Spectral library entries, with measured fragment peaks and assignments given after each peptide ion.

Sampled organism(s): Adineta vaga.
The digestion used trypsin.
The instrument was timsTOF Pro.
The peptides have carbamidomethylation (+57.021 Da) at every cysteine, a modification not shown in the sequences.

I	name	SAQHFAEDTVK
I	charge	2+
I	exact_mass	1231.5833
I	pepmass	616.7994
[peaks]
* 347.229[147] (y3)
* 379.174[87]
* 396.177[81]
* 424.195[242] (b4)
* 462.254[97] (y4)
* 473.738[129] (y8 2+)
* 519.750[77]
* 524.816[105]
* 528.762[148] (y9-H2O 2+)
* 529.253[237] (y9-NH3 2+)
* 537.766[105] (y9 2+)
* 543.271[146] (a5)
* 546.226[118]
* 571.262[230] (b5)
* 573.279[124] (y10 2+)
* 591.296[70] (y5)
* 592.295[93]
* 599.283[110]
* 608.286[221] (precursor-NH3 2+)
* 608.337[167]
* 608.803[72]
* 642.298[169] (b6)
* 662.337[685] (y6)
* 701.286[113]
* 711.274[76]
* 761.422[84]
* 771.344[177] (b7)
* 791.391[91] (y7-H2O)
* 800.355[82]
* 809.404[1000] (y7)
* 837.471[70]
* 838.473[80]
* 886.375[181] (b8)
* 891.475[88]
* 946.462[341] (y8)
* 969.404[192] (b9-H2O)
* 987.420[221] (b9)
* 992.531[190]
* 1046.522[94]
* 1068.480[75] (b10-H2O)
END
Est. probability: 99%

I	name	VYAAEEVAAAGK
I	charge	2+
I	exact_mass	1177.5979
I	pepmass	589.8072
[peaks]
* 235.144[242] (a2)
* 263.140[181] (b2)
* 275.169[99] (y3)
* 286.139[91]
* 292.103[82]
* 306.147[76] (internal YAA)
* 310.116[89]
* 330.133[85] (internal AEE)
* 334.176[167] (b3)
* 346.211[158] (y4)
* 416.262[94]
* 417.247[135] (y5)
* 488.248[131]
* 500.232[111]
* 516.315[168] (y6)
* 529.346[94]
* 562.316[79]
* 571.276[181]
* 573.308[151]
* 582.311[83]
* 630.393[227]
* 642.308[177]
* 644.322[130]
* 645.357[471] (y7)
* 651.312[133]
* 734.342[85]
* 743.477[222]
* 752.361[306]
* 758.403[71]
* 774.400[475] (y8)
* 805.387[118]
* 823.395[285]
* 845.436[473] (y9)
* 871.535[213]
* 894.432[144]
* 915.475[110]
* 916.472[1000] (y10)
* 986.559[375]
* 1009.458[161]
* 1079.536[111] (y11)
END
Est. probability: 99%

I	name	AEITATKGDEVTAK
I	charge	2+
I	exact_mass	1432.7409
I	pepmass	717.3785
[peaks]
* 218.148[117] (y2)
* 227.106[142]
* 319.196[154] (y3)
* 347.105[242]
* 415.224[123] (b4)
* 418.267[229] (y4)
* 535.228[142]
* 546.265[137]
* 558.786[131]
* 560.799[701] (y11 2+)
* 573.294[153]
* 587.248[189]
* 602.274[122]
* 606.267[448]
* 609.306[211]
* 617.338[558] (y12 2+)
* 662.281[1000]
* 681.862[152] (y13 2+)
* 682.359[242] (y13 2+ iso1)
* 687.327[120]
* 701.344[140] (y7-H2O)
* 708.374[489] (precursor-H2O 2+)
* 733.374[744]
* 737.307[674]
* 814.388[127]
* 847.407[259]
* 850.394[209]
* 861.465[138]
* 875.439[120]
* 962.516[237]
* 976.452[176]
* 1010.422[120]
* 1016.489[234] (b10)
* 1019.541[633] (y10)
* 1097.455[402]
* 1120.581[214] (y11)
* 1121.588[220] (y11 iso1)
* 1198.608[165] (b12-H2O)
* 1226.490[129]
* 1233.673[123] (y12)
END
Est. probability: 99%

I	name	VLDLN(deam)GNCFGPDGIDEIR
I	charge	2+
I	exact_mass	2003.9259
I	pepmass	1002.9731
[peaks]
* 328.189[766] (b3)
* 344.147[114] (internal DLN(deam))
* 413.274[129] (a4)
* 441.276[138] (b4)
* 442.272[182]
* 500.238[121]
* 532.274[468] (y4)
* 556.298[155] (b5)
* 585.285[249]
* 595.202[101]
* 613.313[118] (b6)
* 617.365[171]
* 675.312[114]
* 683.346[101]
* 684.359[102] (y6-H2O)
* 702.377[563] (y6)
* 703.372[195]
* 727.367[132] (b7)
* 744.406[98]
* 782.841[141] (y14 2+)
* 795.334[349]
* 801.451[106]
* 839.382[328] (y15 2+)
* 896.891[124] (y16 2+)
* 897.395[419]
* 914.458[413] (y8)
* 971.481[1000] (y9)
* 978.928[105]
* 985.454[170]
* 993.970[256] (precursor-H2O 2+)
* 994.388[103]
* 994.992[214]
* 995.477[265]
* 995.959[147]
* 1005.014[146]
* 1034.469[110] (b9)
* 1035.460[144]
* 1038.547[98]
* 1118.546[444] (y10)
* 1393.639[132]
END
Est. probability: 98%